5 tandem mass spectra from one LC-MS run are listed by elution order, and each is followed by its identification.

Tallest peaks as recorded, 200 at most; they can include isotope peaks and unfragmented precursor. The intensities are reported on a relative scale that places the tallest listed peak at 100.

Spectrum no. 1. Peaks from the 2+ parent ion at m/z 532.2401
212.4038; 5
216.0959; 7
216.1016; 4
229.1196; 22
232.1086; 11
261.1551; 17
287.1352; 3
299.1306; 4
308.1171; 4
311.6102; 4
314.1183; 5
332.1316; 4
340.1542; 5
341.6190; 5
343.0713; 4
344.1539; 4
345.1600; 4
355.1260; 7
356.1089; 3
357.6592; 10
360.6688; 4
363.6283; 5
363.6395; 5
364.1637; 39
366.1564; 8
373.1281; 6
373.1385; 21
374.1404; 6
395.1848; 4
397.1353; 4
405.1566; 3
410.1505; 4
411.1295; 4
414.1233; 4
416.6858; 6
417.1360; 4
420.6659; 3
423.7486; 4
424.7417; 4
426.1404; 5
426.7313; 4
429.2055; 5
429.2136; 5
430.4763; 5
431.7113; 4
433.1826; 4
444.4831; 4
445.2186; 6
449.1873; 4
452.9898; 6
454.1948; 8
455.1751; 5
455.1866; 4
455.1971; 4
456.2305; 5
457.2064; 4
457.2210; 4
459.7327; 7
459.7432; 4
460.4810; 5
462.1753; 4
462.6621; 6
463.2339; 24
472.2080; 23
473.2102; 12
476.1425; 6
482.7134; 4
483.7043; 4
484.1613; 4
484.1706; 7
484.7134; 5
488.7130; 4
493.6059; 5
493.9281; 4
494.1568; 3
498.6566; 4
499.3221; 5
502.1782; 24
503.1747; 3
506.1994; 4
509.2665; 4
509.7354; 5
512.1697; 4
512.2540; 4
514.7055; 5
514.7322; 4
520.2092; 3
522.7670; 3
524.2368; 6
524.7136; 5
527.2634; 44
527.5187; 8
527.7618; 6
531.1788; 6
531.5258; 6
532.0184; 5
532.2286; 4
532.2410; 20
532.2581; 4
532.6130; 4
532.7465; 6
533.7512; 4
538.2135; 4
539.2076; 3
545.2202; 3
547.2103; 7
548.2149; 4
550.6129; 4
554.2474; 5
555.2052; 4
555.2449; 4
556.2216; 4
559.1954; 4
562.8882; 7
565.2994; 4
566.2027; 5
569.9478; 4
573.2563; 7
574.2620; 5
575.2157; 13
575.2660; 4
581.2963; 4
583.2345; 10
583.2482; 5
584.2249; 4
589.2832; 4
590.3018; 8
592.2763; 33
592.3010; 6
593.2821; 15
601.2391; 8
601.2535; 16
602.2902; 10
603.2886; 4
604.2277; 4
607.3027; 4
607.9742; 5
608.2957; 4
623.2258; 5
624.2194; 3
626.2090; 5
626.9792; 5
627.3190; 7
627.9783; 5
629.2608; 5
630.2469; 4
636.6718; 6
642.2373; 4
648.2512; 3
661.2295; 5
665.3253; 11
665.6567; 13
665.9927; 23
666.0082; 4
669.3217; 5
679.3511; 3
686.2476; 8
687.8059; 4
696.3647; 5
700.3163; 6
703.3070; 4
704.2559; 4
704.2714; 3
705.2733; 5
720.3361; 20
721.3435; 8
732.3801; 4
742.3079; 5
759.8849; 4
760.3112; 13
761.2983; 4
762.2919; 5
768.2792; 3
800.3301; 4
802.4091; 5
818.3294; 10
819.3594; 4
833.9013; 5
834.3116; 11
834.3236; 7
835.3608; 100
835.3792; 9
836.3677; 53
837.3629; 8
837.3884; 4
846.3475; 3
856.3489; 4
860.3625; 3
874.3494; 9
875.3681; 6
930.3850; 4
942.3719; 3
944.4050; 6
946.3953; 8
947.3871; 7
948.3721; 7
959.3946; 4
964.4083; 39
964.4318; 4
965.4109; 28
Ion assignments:
mz,ion
261.1551,y2 +KN
364.1637,y3 +C
463.2339,y4 +V
592.2763,y5 +E
720.3361,y6 +Q
360.6688,y6++
835.3608,y7 +D
964.4083,y8 +E
482.7134,y8++
229.1196,b2 +VE
472.2080,b4 +DQ
601.2535,b5 +E
700.3163,b6 +V
703.3070,y6-NH3
818.3294,y7-NH3
946.3953,y8-H2O
947.3871,y8-NH3
454.1948,b4-H2O
455.1751,b4-NH3
583.2345,b5-H2O
584.2249,b5-NH3
457.2064,b8-H2O++
573.2563,a5
532.2410,parent++
355.1260,EDQ-H2O internal
373.1385,EDQ internal
502.1782,EDQE internal
374.1404,EDQ internal isotope
455.1971,b4-H2O isotope
473.2102,b4 isotope
532.7465,parent++ isotope
574.2620,a5 isotope
575.2660,a5 2nd isotope
593.2821,y5 isotope
721.3435,y6 isotope
836.3677,y7 isotope
965.4109,y8 isotope
Proposed peptide: VEDQEVCKN (high, 99%)
PTMs: none; Molecular formula: C42H70N12O18S; Mass error: +0.4 ppm

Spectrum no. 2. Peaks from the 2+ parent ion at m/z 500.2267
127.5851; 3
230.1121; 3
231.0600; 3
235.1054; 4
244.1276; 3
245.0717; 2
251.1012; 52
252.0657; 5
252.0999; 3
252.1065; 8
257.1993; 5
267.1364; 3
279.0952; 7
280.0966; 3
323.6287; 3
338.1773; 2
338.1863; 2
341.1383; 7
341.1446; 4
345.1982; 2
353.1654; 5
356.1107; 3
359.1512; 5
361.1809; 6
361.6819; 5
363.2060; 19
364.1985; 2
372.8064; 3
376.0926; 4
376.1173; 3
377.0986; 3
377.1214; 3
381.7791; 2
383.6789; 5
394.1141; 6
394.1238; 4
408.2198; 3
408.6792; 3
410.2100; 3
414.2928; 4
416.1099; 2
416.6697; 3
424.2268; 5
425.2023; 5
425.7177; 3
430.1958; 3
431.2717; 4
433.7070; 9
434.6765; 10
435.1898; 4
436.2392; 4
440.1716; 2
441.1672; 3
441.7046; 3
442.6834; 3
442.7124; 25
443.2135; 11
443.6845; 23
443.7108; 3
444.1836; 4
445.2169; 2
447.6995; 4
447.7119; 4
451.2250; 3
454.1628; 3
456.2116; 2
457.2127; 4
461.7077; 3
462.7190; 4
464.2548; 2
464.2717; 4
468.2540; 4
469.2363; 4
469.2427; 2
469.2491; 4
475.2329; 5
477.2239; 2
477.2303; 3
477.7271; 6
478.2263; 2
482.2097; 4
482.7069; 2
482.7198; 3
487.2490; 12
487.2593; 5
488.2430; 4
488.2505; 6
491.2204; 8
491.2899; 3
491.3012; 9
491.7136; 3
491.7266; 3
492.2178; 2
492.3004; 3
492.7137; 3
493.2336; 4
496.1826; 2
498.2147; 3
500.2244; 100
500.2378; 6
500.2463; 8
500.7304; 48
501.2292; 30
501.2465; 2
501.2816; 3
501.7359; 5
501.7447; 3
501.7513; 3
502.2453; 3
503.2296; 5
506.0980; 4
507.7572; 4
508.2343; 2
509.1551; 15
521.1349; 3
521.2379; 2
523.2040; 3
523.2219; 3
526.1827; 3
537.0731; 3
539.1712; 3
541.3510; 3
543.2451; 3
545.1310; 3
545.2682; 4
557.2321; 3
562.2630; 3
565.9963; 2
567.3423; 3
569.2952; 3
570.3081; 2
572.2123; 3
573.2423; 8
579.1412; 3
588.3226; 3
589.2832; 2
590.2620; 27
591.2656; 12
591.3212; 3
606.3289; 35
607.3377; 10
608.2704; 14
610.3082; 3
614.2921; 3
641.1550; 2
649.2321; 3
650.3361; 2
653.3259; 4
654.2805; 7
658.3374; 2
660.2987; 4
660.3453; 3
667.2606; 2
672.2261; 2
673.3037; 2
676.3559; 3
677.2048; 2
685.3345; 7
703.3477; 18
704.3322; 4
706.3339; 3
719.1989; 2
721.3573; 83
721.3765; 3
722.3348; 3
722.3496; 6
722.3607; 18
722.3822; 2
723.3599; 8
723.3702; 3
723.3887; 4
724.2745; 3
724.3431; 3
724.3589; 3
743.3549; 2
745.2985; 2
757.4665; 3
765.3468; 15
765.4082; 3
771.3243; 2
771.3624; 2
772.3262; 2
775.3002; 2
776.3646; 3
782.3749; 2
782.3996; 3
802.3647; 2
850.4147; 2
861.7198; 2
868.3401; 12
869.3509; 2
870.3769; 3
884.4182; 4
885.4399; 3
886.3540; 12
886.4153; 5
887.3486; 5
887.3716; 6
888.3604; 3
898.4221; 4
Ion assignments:
mz,ion
363.2060,y3 +KCL
491.3012,y4 +K
606.3289,y5 +D
721.3573,y6 +D
361.1809,y6++
884.4182,y7 +Y
442.7124,y7++
279.0952,b2 +DY
394.1238,b3 +D
509.1551,b4 +D
765.3468,b6 +KK
868.3401,b7 +C
434.6765,b7++
345.1982,y3-H2O
588.3226,y5-H2O
703.3477,y6-H2O
704.3322,y6-NH3
433.7070,y7-H2O++
376.1173,b3-H2O
251.1012,a2
491.2204,parent-H2O++
491.7136,parent-NH3++
500.2244,parent++
231.0600,DD internal
244.1276,DK internal
257.1993,KK internal
475.2329,DKKC internal
487.2490,DDKK internal
252.1065,a2 isotope
280.0966,b2 isotope
361.6819,y6++ isotope
443.2135,y7++ isotope
443.7108,y7++ 2nd isotope
488.2505,DDKK internal isotope
492.2178,parent-NH3++ isotope
500.7304,parent++ isotope
501.2292,parent++ 2nd isotope
607.3377,y5 isotope
869.3509,b7 isotope
Proposed peptide: DYDDKKCL (high, 99%)
PTMs: none; Molecular formula: C42H66N10O16S; Mass error: +0.9 ppm

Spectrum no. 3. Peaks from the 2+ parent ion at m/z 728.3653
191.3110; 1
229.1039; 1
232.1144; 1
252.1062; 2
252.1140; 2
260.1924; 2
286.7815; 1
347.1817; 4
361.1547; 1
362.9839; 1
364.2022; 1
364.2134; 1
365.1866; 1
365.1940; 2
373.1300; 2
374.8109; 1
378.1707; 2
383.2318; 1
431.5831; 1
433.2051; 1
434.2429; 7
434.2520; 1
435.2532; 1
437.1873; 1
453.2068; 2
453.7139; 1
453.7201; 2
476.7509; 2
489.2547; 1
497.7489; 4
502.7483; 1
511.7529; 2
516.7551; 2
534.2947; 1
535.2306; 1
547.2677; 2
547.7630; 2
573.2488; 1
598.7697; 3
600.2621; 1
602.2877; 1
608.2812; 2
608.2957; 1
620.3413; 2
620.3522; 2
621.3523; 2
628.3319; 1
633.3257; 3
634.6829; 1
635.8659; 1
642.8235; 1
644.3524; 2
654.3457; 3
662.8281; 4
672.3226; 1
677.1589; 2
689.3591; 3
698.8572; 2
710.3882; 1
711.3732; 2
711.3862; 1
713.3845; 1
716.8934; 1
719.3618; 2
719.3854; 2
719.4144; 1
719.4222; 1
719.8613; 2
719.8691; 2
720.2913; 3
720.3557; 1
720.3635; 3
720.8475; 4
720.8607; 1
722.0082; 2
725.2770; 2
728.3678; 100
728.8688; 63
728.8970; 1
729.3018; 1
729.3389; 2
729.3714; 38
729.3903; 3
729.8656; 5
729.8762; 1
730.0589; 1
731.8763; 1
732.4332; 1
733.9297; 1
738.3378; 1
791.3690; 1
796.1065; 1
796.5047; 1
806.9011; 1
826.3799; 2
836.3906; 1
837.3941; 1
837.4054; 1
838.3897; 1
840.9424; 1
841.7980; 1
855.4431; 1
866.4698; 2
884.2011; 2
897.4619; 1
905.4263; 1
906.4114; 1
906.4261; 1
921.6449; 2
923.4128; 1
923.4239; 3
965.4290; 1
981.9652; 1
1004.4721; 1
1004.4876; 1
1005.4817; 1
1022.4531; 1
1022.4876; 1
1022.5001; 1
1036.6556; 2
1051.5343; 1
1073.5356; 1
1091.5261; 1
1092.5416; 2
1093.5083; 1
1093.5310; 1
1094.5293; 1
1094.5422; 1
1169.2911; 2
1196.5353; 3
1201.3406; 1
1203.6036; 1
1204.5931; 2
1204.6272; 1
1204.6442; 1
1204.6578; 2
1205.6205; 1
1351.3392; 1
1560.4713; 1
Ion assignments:
mz,ion
260.1924,y2 +KL
434.2429,y4 +AC
620.3413,y6 +SV
719.4144,y7 +V
489.2547,y9++ +EE
1091.5261,y11 +GG
1204.6272,y12 +L
252.1062,b2 +HN
365.1940,b3 +L
608.2812,b6 +GGE
836.3906,b8 +EV
923.4239,b9 +S
1022.4876,b10 +V
511.7529,b10++
1093.5083,b11 +A
547.2677,b11++
1196.5353,b12 +C
598.7697,b12++
662.8281,b13++ +K
1073.5356,y11-H2O
347.1817,b3-H2O
720.2913,b7-NH3
905.4263,b9-H2O
906.4114,b9-NH3
453.2068,b9-H2O++
1004.4876,b10-H2O
1005.4817,b10-NH3
502.7483,b10-H2O++
719.3618,parent-H2O++
719.8613,parent-NH3++
728.3678,parent++
361.1547,SVAC internal
728.8688,parent++ isotope
837.3941,b8 isotope
1205.6205,y12 isotope
Proposed peptide: HNLGGEEVSVACKL (high, 99%)
PTMs: none; Molecular formula: C61H102N18O21S; Mass error: -1.9 ppm

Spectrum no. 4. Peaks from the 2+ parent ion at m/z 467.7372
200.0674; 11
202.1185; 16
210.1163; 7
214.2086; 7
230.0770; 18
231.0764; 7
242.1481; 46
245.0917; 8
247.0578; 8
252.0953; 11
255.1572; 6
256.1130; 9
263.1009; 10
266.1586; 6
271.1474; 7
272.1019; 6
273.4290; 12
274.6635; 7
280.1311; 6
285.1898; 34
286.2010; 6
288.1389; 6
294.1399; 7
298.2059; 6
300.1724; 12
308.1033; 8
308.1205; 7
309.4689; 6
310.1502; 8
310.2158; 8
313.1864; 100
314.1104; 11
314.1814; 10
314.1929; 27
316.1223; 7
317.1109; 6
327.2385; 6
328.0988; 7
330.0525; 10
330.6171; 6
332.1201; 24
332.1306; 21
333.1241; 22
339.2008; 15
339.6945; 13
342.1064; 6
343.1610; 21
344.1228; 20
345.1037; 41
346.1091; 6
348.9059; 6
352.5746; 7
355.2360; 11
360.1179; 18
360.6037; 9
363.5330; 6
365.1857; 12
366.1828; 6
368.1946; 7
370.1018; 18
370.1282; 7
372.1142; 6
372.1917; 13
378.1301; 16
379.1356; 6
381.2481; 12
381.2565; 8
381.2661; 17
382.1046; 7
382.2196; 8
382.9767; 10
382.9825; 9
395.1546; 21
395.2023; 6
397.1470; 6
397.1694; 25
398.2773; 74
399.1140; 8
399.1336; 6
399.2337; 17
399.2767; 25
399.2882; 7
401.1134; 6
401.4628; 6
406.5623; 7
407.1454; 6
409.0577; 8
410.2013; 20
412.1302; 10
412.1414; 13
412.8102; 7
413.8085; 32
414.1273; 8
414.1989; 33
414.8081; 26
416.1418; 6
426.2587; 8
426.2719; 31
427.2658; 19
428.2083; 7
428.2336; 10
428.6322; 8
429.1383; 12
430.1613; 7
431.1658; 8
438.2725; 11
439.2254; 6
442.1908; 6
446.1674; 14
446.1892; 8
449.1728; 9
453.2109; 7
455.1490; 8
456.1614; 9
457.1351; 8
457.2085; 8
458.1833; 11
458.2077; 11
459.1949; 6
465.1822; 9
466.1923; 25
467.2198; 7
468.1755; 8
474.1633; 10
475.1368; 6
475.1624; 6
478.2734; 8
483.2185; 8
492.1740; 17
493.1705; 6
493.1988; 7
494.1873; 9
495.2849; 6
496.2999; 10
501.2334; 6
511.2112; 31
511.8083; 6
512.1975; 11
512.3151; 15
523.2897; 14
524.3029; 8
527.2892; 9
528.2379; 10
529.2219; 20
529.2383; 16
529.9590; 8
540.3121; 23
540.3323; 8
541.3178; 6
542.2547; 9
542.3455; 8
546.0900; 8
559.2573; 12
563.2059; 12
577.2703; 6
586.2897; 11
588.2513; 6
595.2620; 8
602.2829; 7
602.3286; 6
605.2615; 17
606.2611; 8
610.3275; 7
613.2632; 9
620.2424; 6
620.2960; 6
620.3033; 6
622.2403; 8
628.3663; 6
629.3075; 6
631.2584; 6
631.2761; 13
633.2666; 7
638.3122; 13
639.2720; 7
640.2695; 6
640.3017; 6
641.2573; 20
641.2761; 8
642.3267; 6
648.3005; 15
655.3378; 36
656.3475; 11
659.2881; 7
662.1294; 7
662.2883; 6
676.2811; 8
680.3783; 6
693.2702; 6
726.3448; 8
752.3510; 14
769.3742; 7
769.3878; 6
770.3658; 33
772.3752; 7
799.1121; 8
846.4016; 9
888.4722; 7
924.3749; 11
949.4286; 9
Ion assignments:
mz,ion
280.1311,y2 +NF
395.1546,y3 +D
242.1481,b3 +AGI
313.1864,b4 +A
426.2719,b5 +L
540.3121,b6 +N
655.3378,b7 +D
769.3878,b8 +N
263.1009,y2-NH3
378.1301,y3-NH3
492.1740,y4-NH3
846.4016,y8-NH3
523.2897,b6-NH3
638.3122,b7-NH3
752.3510,b8-NH3
285.1898,a4
398.2773,a5
512.3151,a6
343.1610,LND internal
414.1989,ALND internal
314.1929,b4 isotope
379.1356,y3-NH3 isotope
541.3178,b6 isotope
Proposed peptide: AGIALNDNF (high, 98%)
PTMs: none; Molecular formula: C41H63N11O14; Mass error: +4.5 ppm

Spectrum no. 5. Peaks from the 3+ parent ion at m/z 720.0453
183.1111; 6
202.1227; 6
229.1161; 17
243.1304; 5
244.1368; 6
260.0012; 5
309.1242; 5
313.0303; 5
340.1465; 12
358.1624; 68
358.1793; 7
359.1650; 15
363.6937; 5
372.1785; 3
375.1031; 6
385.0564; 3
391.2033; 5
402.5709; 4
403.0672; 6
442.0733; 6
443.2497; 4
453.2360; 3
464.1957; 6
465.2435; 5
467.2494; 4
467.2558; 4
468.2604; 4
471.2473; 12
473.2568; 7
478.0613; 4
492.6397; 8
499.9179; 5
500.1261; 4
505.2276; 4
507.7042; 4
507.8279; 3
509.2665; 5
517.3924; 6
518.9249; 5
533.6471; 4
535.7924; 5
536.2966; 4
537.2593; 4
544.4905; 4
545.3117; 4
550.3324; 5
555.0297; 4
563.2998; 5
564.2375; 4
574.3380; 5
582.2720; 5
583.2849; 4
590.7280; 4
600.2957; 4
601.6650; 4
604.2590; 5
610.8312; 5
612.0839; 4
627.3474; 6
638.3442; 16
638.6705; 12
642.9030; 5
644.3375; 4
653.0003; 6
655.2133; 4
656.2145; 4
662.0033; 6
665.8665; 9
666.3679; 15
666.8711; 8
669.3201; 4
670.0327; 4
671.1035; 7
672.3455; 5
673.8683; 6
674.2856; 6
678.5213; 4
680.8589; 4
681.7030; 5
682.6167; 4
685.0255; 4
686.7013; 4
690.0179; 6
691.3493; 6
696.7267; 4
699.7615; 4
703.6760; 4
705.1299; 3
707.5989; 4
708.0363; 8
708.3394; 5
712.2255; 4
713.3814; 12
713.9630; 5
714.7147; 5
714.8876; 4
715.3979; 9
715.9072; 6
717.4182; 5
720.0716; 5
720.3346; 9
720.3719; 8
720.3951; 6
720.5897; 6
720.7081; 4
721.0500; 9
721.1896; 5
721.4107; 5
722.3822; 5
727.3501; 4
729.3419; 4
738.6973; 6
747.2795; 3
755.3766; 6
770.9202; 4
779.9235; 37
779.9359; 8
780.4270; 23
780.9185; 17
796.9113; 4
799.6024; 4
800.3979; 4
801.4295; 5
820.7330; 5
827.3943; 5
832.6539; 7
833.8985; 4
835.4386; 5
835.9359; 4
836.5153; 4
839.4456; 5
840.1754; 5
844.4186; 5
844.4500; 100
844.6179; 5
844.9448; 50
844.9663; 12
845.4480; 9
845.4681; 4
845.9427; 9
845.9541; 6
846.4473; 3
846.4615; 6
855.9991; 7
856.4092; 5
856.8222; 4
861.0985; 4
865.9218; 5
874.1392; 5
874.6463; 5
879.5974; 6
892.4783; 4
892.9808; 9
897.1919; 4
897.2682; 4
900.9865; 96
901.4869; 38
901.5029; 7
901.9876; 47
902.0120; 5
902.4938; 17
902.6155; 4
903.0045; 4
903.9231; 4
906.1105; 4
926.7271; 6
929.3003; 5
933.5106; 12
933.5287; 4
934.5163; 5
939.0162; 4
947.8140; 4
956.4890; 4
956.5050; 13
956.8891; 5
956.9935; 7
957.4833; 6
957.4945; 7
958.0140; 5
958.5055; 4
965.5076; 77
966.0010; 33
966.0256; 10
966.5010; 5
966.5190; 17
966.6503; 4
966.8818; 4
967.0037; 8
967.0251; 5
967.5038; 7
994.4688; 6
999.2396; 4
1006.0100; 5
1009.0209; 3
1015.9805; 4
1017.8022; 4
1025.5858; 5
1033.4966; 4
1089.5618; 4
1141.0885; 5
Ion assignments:
mz,ion
545.3117,y5
933.5106,y8 +PKY
467.2558,y8++
535.7924,y9++ +H
665.8665,y11++ +LF
715.3979,y12++ +V
779.9235,y13++ +E
844.4500,y14++ +E
900.9865,y15++ +I
965.5076,y16++ +E
681.7030,y17+++ +L
229.1161,b2 +DL
358.1624,b3 +E
471.2473,b4 +I
600.2957,b5 +E
729.3419,b6 +E
691.3493,y6-NH3
770.9202,y13-H2O++
835.4386,y14-H2O++
892.4783,y15-NH3++
956.5050,y16-H2O++
956.9935,y16-NH3++
340.1465,b3-H2O
453.2360,b4-H2O
582.2720,b5-H2O
443.2497,a4
372.1785,EIE internal
359.1650,b3 isotope
536.2966,y9++ isotope
780.4270,y13++ isotope
835.9359,y14-H2O++ isotope
844.9448,y14++ isotope
845.4480,y14++ 2nd isotope
845.9427,y14++ 3rd isotope
845.9541,y14++ 3rd isotope
901.4869,y15++ isotope
901.9876,y15++ 2nd isotope
902.4938,y15++ 3rd isotope
934.5163,y8 isotope
957.4945,y16-NH3++ isotope
966.0010,y16++ isotope
966.5010,y16++ 2nd isotope
Proposed peptide: DLEIEEVLFHPKYNINGK (fairly high, 90%)
PTMs: none; Molecular formula: C99H152N24O30; Mass error: +1.6 ppm

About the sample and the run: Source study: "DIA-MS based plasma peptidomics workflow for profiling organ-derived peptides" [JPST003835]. Source species: Mus musculus. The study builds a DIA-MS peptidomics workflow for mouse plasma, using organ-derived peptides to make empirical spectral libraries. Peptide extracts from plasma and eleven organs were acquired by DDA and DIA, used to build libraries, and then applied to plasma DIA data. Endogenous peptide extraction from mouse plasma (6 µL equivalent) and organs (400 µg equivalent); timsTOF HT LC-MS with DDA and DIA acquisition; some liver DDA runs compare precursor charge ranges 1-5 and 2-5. Conditions of this sample: material: plasma; extract: endogenous peptide extract. Which protease was used? None; the peptides were measured undigested. Measured on timsTOF HT.